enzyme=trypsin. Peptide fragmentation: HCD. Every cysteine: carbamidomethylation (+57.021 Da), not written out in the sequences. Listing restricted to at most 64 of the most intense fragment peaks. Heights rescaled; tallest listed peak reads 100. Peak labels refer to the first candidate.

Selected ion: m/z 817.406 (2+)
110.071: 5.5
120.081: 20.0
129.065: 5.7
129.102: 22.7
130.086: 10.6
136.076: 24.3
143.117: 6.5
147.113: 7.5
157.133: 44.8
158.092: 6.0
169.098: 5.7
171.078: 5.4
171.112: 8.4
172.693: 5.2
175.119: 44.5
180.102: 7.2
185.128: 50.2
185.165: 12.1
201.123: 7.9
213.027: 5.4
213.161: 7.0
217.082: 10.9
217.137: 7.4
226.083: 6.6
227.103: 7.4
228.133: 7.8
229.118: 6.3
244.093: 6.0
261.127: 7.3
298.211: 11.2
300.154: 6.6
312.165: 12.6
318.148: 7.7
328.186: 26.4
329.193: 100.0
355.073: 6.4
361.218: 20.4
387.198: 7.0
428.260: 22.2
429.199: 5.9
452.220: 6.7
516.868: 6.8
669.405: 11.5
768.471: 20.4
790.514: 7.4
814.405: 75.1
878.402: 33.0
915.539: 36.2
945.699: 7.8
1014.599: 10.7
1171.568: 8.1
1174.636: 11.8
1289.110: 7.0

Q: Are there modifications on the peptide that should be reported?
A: No, none to report.

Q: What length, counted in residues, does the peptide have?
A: 14 residues.

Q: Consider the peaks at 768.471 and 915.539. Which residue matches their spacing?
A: The two peaks differ by 147.068; this matches phenylalanine (F), residue mass 147.068.

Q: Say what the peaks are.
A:
m/z 175.119: y1
m/z 329.193: y3
m/z 428.260: y4
m/z 669.405: y6
m/z 768.471: y7
m/z 915.539: y8
m/z 1014.599: y9
m/z 1174.636: y10
m/z 217.082: b2
m/z 158.092: y1-NH3
m/z 312.165: y3-NH3
m/z 120.081: F immonium

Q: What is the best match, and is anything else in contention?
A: SENECVFVQLVPGR
Chance of being right: 99%

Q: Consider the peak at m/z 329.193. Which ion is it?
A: The ion y3 accounts for m/z 329.193: the last 3 residues (PGR), charge 1+.

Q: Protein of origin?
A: Receptor-type tyrosine-protein phosphatase beta (PTPRB, P23467), residues 781 to 794.

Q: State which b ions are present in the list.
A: b2.

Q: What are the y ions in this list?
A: y1, y3, y4, y6, y7, y8, y9 and y10.